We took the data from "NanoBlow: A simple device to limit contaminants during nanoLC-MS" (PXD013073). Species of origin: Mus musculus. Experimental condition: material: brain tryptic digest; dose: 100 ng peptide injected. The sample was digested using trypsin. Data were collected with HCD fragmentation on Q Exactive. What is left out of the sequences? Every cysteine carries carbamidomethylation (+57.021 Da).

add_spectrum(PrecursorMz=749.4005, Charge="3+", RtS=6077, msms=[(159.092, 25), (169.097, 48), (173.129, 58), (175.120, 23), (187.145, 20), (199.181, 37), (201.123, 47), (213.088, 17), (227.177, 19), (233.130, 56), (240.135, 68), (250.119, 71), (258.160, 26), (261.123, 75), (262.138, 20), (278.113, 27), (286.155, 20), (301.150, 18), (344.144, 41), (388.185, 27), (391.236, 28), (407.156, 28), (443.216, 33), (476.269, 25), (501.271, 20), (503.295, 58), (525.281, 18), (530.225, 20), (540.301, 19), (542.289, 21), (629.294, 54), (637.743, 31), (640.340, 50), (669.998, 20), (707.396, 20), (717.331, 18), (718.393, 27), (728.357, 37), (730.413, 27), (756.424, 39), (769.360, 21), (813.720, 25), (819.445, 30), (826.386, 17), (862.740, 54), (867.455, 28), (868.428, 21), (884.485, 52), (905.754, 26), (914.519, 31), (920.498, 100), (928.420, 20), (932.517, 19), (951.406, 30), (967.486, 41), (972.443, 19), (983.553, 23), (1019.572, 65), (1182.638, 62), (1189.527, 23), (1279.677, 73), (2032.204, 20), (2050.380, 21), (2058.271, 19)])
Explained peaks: [(159.092, "imm(W)"), (240.135, "int PAA"), (258.160, "a2"), (262.138, "y2"), (286.155, "b2"), (344.144, "int VDE"), (443.216, "int VDEV"), (476.269, "y4"), (501.271, "y9-H2O^2"), (530.225, "b4"), (629.294, "b5"), (640.340, "y11^2"), (718.393, "y6"), (728.357, "b6"), (819.445, "y7"), (920.498, "y8"), (967.486, "b9"), (1019.572, "y9"), (1182.638, "y10"), (1279.677, "y11")]
Candidate sequences:
1. WVDEVVPAAPYVTTLETLDK - firm
Modified residues: none
Formula: C104H160N22O33
Matched intensity: 38%
Cleavages seen: 12 of 19
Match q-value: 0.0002
Precursor neutral mass: 2245.180 Da